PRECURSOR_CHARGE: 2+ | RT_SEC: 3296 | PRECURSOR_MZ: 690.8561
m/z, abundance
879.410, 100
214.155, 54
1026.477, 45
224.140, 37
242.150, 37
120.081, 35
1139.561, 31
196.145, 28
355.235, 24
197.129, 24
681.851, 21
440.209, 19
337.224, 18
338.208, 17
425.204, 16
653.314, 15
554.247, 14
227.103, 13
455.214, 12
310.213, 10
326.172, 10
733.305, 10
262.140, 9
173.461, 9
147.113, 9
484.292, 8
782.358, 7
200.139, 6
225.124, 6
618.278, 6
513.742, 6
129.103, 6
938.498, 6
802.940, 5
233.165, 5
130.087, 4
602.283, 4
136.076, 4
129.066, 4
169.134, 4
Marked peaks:
147.113  y1 +K
262.140  y2 +D
425.204  y3 +Y
653.314  y5 +ID
782.358  y6 +E
879.410  y7 +P
440.209  y7^2
1026.477  y8 +F
513.742  y8^2
1139.561  y9 +I
242.150  b2 +QL
355.235  b3 +I
129.103  y1-H2O
130.087  y1-NH3
224.140  b2-H2O
225.124  b2-NH3
337.224  b3-H2O
338.208  b3-NH3
484.292  b4-H2O
938.498  b8-H2O
214.155  a2
681.851  p-H2O^2
227.103  internal PE
455.214  internal PEID
618.278  internal PEIDY
733.305  internal PEIDYD
120.081  immonium F
136.076  immonium Y
ID: QLIFPEIDYDK
Conf.: very likely
Competing matches: QLLFPEIDYDK (long shot)
Modifications: none
Chemical formula: C65H97N13O20
Monoisotopic mass: 1379.6973 Da
Matched intensity: 82%
Observed mass: 1379.698 Da
Order not shown by the fragments: Q1-L2, I7-D8

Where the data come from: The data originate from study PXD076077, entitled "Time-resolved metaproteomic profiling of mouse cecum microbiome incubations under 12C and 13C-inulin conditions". Digested with trypsin. The fragmentation method was HCD, and the measurements were made on Orbitrap Fusion.